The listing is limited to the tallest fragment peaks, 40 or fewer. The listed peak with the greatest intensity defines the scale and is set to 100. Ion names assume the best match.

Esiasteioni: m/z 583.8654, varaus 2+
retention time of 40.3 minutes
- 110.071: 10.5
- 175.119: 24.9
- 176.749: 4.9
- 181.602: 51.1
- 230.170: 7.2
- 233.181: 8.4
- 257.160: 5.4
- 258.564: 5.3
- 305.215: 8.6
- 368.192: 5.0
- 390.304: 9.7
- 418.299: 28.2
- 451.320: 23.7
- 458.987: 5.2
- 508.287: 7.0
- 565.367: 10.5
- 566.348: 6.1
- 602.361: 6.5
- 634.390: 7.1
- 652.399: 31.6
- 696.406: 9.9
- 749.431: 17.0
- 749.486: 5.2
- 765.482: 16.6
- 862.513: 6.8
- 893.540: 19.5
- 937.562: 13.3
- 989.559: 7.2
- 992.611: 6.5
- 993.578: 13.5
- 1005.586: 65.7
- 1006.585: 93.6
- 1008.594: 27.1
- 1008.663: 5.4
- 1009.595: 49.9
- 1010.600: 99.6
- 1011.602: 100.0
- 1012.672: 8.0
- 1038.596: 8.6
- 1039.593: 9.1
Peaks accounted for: 175.119: y1, 257.160: y2-NH3, 305.215: cleaved tag, 390.304: a1, 418.299: b1, 565.367: b2, 602.361: y5, 634.390: b3-H2O, 652.399: b3, 749.431: y6, 765.482: b4, 893.540: b5, 992.611: b6
Peptide candidates:
  (tmtpro)-IFSLQVR: 0.99
Formula: C48[13C]7H92N12[15N]2O13; Calculated monoisotopic mass: 1165.7144 Da; Explained intensity: 23%; Bond coverage: 6 of 6

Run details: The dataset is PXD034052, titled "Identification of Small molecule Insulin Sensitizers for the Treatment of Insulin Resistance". Sample source (organism): Mus musculus. Sample conditions: multiplex: pooled TMTpro-16plex channels of mixed experimental conditions. The enzyme used for digestion was trypsin. The measurements used Orbitrap Eclipse as the mass spectrometer and HCD for fragmentation.